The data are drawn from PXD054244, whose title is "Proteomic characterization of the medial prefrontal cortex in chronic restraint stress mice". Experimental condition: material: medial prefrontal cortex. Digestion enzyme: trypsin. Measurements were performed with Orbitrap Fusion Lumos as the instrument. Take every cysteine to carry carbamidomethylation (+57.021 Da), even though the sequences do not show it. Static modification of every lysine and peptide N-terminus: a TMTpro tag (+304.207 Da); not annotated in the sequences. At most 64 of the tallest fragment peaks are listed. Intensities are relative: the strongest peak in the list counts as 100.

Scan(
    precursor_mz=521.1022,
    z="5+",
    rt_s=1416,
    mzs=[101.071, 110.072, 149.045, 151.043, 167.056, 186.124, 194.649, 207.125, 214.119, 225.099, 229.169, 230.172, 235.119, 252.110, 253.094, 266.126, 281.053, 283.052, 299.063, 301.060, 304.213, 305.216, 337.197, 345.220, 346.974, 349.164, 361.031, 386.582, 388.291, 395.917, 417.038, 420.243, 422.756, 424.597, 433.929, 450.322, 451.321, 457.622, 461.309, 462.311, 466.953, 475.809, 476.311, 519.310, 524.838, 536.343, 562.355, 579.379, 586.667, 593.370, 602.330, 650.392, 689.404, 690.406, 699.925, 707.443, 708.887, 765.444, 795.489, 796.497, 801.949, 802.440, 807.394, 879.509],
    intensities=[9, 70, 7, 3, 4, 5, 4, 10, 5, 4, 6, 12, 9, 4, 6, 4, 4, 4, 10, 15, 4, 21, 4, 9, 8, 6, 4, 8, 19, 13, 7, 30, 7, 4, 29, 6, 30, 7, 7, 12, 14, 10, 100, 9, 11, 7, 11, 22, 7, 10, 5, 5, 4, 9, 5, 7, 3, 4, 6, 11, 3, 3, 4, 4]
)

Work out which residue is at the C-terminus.
Lysine, K.

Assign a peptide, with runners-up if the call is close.
DVKPHNVMIDHQQK, 99%

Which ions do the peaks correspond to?
476.311  b3++
110.072  imm. H
420.243  b1+
451.321  y1+
433.929  b6+++
579.379  y2+
305.216  cleaved tag
466.953  b7+++
395.917  b5+++
524.838  b4++
562.355  y2-NH3+
593.370  b5++
207.125  int(PH-CO)
101.071  imm. Q
690.406  y3-NH3+
519.310  b2+
235.119  int(PH)
586.667  b10+++
422.756  y4++
707.443  y3+
349.164  int(PHN)
253.094  int(DH)
186.124  int(NV-CO)
699.925  b7++
650.392  b6++
214.119  int(NV)
602.330  y7++
252.110  int(HN)
879.509  b10++
765.444  b8++
225.099  int(DH-CO)
266.126  int(HQ)
708.887  y9++

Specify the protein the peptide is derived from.
Casein kinase II subunit alpha' (Csnk2a2, O54833), residues 157 to 170.

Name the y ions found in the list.
y1, y2, y3, y4, y7 and y9.

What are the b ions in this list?
b1, b2, b3, b4, b5, b6, b7, b8 and b10.